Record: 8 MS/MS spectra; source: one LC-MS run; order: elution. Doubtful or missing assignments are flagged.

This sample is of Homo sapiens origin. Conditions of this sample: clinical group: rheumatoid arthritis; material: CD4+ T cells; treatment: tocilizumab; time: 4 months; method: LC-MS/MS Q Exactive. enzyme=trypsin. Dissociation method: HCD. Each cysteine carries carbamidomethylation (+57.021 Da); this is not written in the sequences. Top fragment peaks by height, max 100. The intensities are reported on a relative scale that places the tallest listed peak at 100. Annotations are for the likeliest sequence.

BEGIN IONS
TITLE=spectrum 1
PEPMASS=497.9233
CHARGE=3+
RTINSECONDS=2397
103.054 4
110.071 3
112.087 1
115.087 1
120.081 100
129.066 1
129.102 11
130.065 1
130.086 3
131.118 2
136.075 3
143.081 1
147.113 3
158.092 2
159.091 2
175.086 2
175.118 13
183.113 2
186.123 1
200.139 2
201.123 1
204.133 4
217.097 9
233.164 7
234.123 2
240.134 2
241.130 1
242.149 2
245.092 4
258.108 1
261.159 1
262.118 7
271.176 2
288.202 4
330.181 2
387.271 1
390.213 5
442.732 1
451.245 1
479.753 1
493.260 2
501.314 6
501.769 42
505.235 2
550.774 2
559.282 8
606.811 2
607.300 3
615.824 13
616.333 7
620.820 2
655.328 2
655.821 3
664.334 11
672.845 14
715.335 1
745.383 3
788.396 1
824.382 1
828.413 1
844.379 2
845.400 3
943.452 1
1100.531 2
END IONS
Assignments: 147.113 y1+ +K; 204.133 y2+ +G; 390.213 y3+ +W; 505.235 y4+ +D; 788.396 y7+ +PSV; 845.400 y8+ +G; 261.159 b2+ +FL; 672.845 b12++; 129.102 y1-H2O+; 130.086 y1-NH3+; 186.123 y2-H2O+; 606.811 y11-H2O++; 607.300 y11-NH3++; 233.164 a2+; 242.149 internal LQ; 258.108 internal QE; 120.081 immonium F; 159.091 immonium W
Best match: FLQEKGPSVDWGK at M+1
Probability: 60%
Other possibilities: FLQ[Deamidated]EKGPSVDWGK (30%)
The 1 Da shift has two readings: isotope or deamidation.
Protein match: UTP--glucose-1-phosphate uridylyltransferase (UGP2, Q16851)

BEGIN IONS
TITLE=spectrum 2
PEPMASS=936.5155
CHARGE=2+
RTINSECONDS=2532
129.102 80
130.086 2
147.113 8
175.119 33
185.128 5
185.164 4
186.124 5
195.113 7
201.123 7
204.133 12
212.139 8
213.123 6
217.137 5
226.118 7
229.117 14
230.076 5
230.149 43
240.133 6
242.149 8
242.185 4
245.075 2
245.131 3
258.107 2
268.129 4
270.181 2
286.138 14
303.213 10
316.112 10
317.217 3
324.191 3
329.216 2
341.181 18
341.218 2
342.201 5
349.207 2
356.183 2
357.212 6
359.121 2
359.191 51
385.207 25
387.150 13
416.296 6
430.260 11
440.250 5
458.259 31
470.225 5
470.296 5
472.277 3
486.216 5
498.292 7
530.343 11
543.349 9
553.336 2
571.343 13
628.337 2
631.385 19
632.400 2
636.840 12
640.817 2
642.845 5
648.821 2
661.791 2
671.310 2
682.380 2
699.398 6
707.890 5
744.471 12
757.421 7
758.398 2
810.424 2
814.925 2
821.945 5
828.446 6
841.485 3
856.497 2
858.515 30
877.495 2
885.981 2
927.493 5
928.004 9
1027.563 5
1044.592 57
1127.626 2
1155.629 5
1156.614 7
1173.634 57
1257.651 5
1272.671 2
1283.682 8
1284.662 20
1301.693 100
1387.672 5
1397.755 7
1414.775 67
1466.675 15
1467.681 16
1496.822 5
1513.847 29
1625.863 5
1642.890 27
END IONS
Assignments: 175.119 y1+ +R; 303.213 y2+ +K; 416.296 y3+ +I; 530.343 y4+ +N; 631.385 y5+ +T; 744.471 y6+ +L; 858.515 y7+ +N; 1044.592 y8+ +W; 1173.634 y9+ +E; 1301.693 y10+ +Q; 1414.775 y11+ +I; 707.890 y11++; 1513.847 y12+ +V; 757.421 y12++; 1642.890 y13+ +E; 821.945 y13++; 230.149 b2+ +TK; 359.191 b3+ +E; 458.259 b4+ +V; 571.343 b5+ +I; 699.398 b6+ +Q; 828.446 b7+ +E; 841.485 y7-NH3+; 1027.563 y8-NH3+; 1155.629 y9-H2O+; 1156.614 y9-NH3+; 1283.682 y10-H2O+; 1284.662 y10-NH3+; 1397.755 y11-NH3+; 1496.822 y12-NH3+; 1625.863 y13-NH3+; 212.139 b2-H2O+; 213.123 b2-NH3+; 341.181 b3-H2O+; 440.250 b4-H2O+; 553.336 b5-H2O+; 682.380 b6-NH3+; 543.349 a5+; 928.004 p-NH3++; 201.123 internal EV-CO; 229.117 internal EV; 242.149 internal IQ; 242.185 internal IK; 258.107 internal QE; 324.191 internal EVI-H2O; 341.218 internal VIQ; 342.201 internal EVI; 357.212 internal KEV; 470.296 internal KEVI
Best match: TKEVIQEWNLTNIKR
Probability: 99%
Modified residues: none
Formula: C83H138N24O25
Protein match: Talin-1 (TLN1, Q9Y490)
Order not fixed by the main ion series: T1-K2

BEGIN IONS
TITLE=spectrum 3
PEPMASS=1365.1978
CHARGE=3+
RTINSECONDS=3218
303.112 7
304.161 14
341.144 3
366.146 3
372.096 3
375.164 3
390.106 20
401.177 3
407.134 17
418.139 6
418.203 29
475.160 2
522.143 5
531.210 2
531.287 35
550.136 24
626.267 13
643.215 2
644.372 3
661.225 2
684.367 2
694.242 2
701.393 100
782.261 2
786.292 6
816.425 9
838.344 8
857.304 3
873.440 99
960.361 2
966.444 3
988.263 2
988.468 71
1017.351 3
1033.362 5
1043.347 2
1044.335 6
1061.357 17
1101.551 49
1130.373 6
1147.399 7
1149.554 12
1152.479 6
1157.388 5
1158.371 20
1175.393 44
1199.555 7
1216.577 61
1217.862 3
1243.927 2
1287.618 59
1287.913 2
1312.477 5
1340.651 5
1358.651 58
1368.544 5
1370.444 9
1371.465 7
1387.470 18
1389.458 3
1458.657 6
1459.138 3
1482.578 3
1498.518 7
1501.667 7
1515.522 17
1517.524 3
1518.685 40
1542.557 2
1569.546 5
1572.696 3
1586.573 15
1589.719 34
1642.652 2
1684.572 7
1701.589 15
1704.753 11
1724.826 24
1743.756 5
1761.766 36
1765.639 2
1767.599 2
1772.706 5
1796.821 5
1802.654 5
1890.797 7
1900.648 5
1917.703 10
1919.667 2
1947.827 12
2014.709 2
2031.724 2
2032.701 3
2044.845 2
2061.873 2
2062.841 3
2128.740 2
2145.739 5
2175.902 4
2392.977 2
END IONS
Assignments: 304.161 y2+ +ER; 418.203 y3+ +N; 531.287 y4+ +L; 644.372 y5+ +I; 701.393 y6+ +G; 816.425 y7+ +D; 873.440 y8+ +G; 988.468 y9+ +D; 1101.551 y10+ +I; 1216.577 y11+ +D; 1287.618 y12+ +A; 1358.651 y13+ +A; 1518.685 y14+ +C; 1589.719 y15+ +A; 1704.753 y16+ +D; 1761.766 y17+ +G; 1890.797 y18+ +E; 1947.827 y19+ +G; 2061.873 y20+ +N; 2175.902 y21+ +N; 390.106 b3+ +CDN; 550.136 b4+ +C; 1061.357 b8+; 1175.393 b9+ +N; 1387.470 b11+ +PD; 694.242 b11++; 1515.522 b12+ +Q; 1586.573 b13+ +A; 1701.589 b14+ +D; 1802.654 b15+ +T; 2031.724 b17+ +DN; 2145.739 b18+ +N; 401.177 y3-NH3+; 684.367 y6-NH3+; 1199.555 y11-NH3+; 1340.651 y13-H2O+; 1501.667 y14-NH3+; 1572.696 y15-NH3+; 1743.756 y17-H2O+; 2044.845 y20-NH3+; 372.096 b3-H2O+; 1043.347 b8-H2O+; 1044.335 b8-NH3+; 1157.388 b9-H2O+; 1158.371 b9-NH3+; 1370.444 b11-NH3+; 1498.518 b12-NH3+; 1569.546 b13-NH3+; 1684.572 b14-NH3+; 1900.648 b16-NH3+; 2014.709 b17-NH3+; 2128.740 b18-NH3+; 1243.927 b22-NH3++; 522.143 a4+; 1033.362 a8+; 1147.399 a9+; 303.112 internal ACA; 341.144 internal PDQ; 375.164 internal PYN; 418.139 internal DACA; 626.267 internal PYNHN
Best match: CDNCPYNHNPDQADTDNNGEGDACAADIDGDGILNER at M+1
Probability: 55%
Other possibilities: CDNCPYNHNPDQADTDNN[Deamidated]GEGDACAADIDGDGILNER (20%); CDNCPYNHNPDQADTDN[Deamidated]NGEGDACAADIDGDGILNER (15%)
Protein match: Thrombospondin-1 (THBS1, P07996)

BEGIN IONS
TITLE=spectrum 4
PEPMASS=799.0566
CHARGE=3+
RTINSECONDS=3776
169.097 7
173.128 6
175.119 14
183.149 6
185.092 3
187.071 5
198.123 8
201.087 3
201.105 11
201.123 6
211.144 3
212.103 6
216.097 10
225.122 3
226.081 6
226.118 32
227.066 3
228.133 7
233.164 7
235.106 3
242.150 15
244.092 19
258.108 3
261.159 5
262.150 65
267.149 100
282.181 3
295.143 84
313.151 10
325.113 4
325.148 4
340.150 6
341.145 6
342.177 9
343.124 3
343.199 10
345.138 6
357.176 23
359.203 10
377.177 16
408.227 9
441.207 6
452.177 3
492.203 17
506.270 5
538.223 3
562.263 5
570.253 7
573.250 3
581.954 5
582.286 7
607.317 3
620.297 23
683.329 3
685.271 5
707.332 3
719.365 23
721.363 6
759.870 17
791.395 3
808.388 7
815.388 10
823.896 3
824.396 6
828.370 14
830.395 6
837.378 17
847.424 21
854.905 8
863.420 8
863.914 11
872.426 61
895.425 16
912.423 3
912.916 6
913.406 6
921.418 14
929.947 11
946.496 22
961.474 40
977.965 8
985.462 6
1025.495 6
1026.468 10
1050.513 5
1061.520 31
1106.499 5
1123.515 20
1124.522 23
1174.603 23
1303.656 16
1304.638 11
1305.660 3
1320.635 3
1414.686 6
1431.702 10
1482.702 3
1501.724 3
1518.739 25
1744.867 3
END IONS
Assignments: 175.119 y1+ +R; 262.150 y2+ +S; 377.177 y3+ +D; 492.203 y4+ +D; 620.297 y5+ +K; 719.365 y6+ +V; 847.424 y7+ +Q; 946.496 y8+ +V; 1061.520 y9+ +D; 1174.603 y10+ +L; 1303.656 y11+ +E; 1431.702 y12+ +Q; 1518.739 y13+ +S; 759.870 y13++; 823.896 y14++ +Q; 872.426 y15++ +P; 929.947 y16++ +D; 1050.513 y18++ +LQ; 295.143 b2+ +FF; 408.227 b3+ +L; 830.395 y7-NH3+; 1414.686 y12-NH3+; 815.388 y14-NH3++; 863.420 y15-H2O++; 863.914 y15-NH3++; 921.418 y16-NH3++; 985.462 y17-NH3++; 267.149 a2+; 198.123 internal PQ-CO; 216.097 internal QS; 226.118 internal PQ; 228.133 internal VQ; 233.164 internal FL-CO; 242.150 internal LQ; 244.092 internal QD; 258.108 internal QE; 261.159 internal FL; 313.151 internal PQS; 341.145 internal QDP; 343.199 internal VKD; 345.138 internal SQE; 357.176 internal LQD; 441.207 internal PQSQ; 570.253 internal PQSQE; 683.329 internal PQSQEL; 824.396 y14++ iso1
Best match: FFLQDPQSQELDVQVKDDSR at M+1
Probability: 90%
Modified residues: none
Formula: C104H160N28O37
Protein match: Extended synaptotagmin-1 (ESYT1, Q9BSJ8)
Order not fixed by the main ion series: none

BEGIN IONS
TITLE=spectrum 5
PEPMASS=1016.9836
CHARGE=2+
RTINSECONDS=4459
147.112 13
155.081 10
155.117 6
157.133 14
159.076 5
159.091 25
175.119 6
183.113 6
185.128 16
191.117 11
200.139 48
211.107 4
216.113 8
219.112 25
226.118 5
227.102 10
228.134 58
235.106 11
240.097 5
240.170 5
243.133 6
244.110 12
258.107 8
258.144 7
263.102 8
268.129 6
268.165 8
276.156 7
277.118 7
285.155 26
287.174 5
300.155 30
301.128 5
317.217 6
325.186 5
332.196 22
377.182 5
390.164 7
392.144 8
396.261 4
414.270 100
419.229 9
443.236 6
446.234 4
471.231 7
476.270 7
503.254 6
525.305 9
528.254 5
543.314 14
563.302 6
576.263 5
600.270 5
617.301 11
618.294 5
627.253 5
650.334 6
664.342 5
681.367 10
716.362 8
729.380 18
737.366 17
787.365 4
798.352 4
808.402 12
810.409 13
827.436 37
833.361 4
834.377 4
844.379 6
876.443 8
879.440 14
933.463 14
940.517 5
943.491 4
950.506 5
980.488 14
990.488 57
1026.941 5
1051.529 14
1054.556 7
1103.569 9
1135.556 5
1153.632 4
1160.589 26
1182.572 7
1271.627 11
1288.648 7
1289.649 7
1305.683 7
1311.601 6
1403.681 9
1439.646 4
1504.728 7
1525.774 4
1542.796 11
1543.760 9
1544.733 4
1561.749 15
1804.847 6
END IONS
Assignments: 147.112 y1+ +K; 317.217 y3+ +GI; 414.270 y4+ +P; 543.314 y5+ +E; 729.380 y7+ +GE; 876.443 y8+ +F; 933.463 y9+ +G; 990.488 y10+ +G; 1103.569 y11+ +I; 1160.589 y12+ +G; 1288.648 y13+ +Q; 1403.681 y14+ +D; 1504.728 y15+ +T; 1561.749 y16+ +G; 1804.847 y18+ +GW; 228.134 b2+ +NI; 285.155 b3+ +G; 471.231 b4+ +W; 528.254 b5+ +G; 396.261 y4-H2O+; 525.305 y5-H2O+; 1271.627 y13-NH3+; 1544.733 y16-NH3+; 211.107 b2-NH3+; 268.129 b3-NH3+; 200.139 a2+; 443.236 a4+; 155.081 internal PG; 159.076 internal GT; 227.102 internal EP; 268.165 internal PGI; 301.128 internal GWG; 159.091 immonium W; 1289.649 y13+ iso1
Best match: NIGWGTDQGIGGFGEEPGIK at M+1
Probability: 90%
Modified residues: none
Formula: C90H134N24O30
Protein match: Immediate early response 3-interacting protein 1 (IER3IP1, Q9Y5U9)
Order not fixed by the main ion series: N1-I2, G14-E15, G18-I19

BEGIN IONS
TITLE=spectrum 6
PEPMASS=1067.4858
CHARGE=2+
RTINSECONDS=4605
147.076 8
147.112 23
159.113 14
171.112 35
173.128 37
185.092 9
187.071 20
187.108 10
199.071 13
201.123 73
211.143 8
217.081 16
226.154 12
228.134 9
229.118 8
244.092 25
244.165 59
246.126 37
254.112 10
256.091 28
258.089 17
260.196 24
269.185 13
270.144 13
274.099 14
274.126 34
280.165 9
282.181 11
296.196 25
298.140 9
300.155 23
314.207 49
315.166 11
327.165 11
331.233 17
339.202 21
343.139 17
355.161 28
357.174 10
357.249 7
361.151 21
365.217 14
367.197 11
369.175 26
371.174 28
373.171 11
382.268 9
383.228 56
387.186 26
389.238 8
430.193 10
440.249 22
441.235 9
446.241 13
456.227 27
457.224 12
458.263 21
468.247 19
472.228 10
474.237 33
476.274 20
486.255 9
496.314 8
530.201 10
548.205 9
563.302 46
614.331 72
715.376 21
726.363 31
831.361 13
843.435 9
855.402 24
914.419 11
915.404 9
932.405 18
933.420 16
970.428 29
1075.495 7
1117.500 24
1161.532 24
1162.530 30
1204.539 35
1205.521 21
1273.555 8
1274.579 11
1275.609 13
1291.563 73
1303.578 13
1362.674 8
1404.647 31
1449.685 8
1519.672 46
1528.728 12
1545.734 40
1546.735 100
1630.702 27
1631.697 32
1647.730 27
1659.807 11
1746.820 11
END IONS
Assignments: 147.112 y1+ +K; 260.196 y2+ +L; 389.238 y3+ +E; 476.274 y4+ +S; 563.302 y5+ +S; 726.363 y6+ +Y; 855.402 y7+ +E; 970.428 y8+ +D; 1117.500 y9+ +F; 1204.539 y10+ +S; 1291.563 y11+ +S; 1404.647 y12+ +L; 1519.672 y13+ +D; 1647.730 y14+ +Q; 171.112 b2+ +LG; 300.155 b3+ +E; 387.186 b4+ +S; 486.255 b5+ +V; 458.263 y4-H2O+; 1273.555 y11-H2O+; 1630.702 y14-NH3+; 369.175 b4-H2O+; 468.247 b5-H2O+; 315.166 internal SVQ; 357.174 internal QDL; 373.171 internal GESV; 430.193 internal SVQD; 1631.697 y14-NH3+ iso1
Best match: LGESVQDLSSFDEYSSELK at M+1
Probability: 65%
Other possibilities: LGESVQ[Deamidated]DLSSFDEYSSELK (20%)
The 1 Da shift has two readings: isotope or deamidation.
Protein match: V-type proton ATPase subunit H (ATP6V1H, Q9UI12)

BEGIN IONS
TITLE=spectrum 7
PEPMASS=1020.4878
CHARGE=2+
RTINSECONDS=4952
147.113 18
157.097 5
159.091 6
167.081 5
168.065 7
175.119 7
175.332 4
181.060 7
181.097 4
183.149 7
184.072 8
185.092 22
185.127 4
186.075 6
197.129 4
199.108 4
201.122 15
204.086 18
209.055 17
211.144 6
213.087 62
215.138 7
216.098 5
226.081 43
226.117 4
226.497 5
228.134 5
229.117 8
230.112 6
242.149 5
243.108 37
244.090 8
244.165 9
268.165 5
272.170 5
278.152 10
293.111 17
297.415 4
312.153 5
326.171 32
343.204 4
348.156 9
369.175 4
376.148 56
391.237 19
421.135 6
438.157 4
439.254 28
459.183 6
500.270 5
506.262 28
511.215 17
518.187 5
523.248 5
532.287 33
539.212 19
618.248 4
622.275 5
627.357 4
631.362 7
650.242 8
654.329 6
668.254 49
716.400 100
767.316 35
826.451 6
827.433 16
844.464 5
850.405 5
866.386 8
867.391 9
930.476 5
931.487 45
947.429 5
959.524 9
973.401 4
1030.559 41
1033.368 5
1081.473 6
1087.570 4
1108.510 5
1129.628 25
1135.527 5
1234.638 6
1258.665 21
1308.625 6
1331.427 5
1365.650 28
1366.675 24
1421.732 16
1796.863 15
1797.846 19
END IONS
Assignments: 147.113 y1+ +K; 278.152 y2+ +M; 391.237 y3+ +L; 506.262 y4+ +D; 716.400 y6+ +PI; 844.464 y7+ +Q; 931.487 y8+ +S; 1030.559 y9+ +V; 1129.628 y10+ +V; 1258.665 y11+ +E; 1421.732 y12+ +Y; 850.405 y14++ +DY; 1796.863 y15+ +P; 243.108 b2+ +NQ; 618.248 b5+ +PDY; 826.451 y7-H2O+; 827.433 y7-NH3+; 226.081 b2-NH3+; 438.157 b4-NH3+; 326.171 internal PID; 376.148 internal PDY; 439.254 internal PIDL; 539.212 internal PDYY; 668.254 internal PDYYE
Best match: NQPDYYEVVSQPIDLMK at M+1
Probability: 90%
Modified residues: none
Formula: C91H139N21O30S
Protein match: Protein polybromo-1 (PBRM1, Q86U86)
Order not fixed by the main ion series: N1-Q2, D4-Y5, P12-I13

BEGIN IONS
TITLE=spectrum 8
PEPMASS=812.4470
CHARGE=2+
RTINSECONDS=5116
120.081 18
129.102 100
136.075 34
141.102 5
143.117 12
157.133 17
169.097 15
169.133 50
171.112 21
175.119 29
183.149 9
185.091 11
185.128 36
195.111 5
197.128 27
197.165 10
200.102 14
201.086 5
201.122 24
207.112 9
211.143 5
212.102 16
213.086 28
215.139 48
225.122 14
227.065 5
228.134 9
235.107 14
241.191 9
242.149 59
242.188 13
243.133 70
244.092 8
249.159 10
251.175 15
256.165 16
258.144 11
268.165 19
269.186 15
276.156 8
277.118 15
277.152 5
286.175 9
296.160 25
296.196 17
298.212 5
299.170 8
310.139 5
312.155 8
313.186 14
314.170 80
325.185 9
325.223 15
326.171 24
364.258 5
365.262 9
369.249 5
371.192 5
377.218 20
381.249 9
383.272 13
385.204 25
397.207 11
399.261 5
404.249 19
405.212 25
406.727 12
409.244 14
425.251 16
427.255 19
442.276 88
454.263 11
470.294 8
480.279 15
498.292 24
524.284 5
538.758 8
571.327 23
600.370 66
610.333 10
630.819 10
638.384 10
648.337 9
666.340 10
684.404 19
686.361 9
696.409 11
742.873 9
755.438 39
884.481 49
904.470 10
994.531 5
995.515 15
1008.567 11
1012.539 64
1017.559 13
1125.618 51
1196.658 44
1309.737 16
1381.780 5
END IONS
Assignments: 175.119 y1+ +R; 442.276 y4+ +PAV; 684.404 y6+ +LE; 755.438 y7+ +A; 884.481 y8+ +E; 1012.539 y9+ +Q; 1125.618 y10+ +L; 1196.658 y11+ +A; 1309.737 y12+ +L; 243.133 b2+ +EL; 314.170 b3+ +A; 427.255 b4+ +L; 498.292 b5+ +A; 425.251 y4-NH3+; 994.531 y9-H2O+; 995.515 y9-NH3+; 225.122 b2-H2O+; 296.160 b3-H2O+; 409.244 b4-H2O+; 480.279 b5-H2O+; 215.139 a2+; 286.175 a3+; 399.261 a4+; 470.294 a5+; 256.165 internal ALA; 268.165 internal PAV; 298.212 internal LAL; 313.186 internal ALQ; 369.249 internal LALA; 371.192 internal LQE; 397.207 internal EPAV
Best match: ELALALQEALEPAVR at M+1
Probability: 90%
Modified residues: none
Formula: C72H123N19O23
Protein match: Exosome complex component MTR3 (EXOSC6, Q5RKV6)
Order not fixed by the main ion series: E1-L2, L10-E11, P12-V14